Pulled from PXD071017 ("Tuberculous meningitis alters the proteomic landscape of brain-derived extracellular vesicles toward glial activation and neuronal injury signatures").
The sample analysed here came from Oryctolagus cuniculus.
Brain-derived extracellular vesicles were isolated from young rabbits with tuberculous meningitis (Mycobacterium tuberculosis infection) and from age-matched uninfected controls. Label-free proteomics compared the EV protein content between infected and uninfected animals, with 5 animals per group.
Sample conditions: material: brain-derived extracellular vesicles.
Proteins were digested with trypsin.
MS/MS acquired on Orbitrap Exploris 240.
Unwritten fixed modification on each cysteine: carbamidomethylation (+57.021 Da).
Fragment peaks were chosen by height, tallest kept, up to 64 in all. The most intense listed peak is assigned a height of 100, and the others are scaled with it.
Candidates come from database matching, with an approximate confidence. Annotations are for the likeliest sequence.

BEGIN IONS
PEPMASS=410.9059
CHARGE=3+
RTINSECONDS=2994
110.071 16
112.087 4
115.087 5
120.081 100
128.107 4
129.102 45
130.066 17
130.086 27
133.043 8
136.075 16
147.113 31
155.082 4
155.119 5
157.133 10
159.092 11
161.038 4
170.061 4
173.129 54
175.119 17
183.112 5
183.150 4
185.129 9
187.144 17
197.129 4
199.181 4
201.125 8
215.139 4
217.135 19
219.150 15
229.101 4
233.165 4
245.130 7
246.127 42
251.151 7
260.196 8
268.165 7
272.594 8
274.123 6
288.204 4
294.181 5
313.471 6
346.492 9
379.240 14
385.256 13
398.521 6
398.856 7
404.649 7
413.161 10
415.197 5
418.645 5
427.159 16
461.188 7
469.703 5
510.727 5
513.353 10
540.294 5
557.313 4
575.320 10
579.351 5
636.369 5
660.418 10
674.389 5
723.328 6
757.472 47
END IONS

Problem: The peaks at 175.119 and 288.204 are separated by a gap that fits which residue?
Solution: That is a gap of 113.085, so it matches leucine or isoleucine (L/I) (residue mass 113.084).

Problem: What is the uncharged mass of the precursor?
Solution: The neutral mass is 1229.696 Da, from (m/z − 1.00728) × 3.

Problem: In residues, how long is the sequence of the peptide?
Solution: Peptide length = 10 residues.

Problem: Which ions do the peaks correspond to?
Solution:
112.087	Imm-R-NH3
120.081	Imm-F
133.043	Imm-C(cam)
173.129	a2
175.119	y1
183.112	b2-H2O
201.125	b2
288.204	y2
379.240	y6++
385.256	y3
513.353	y4
660.418	y5
757.472	y6

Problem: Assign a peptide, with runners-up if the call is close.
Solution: SLCIPFKPLR
Estimated confidence: 0.99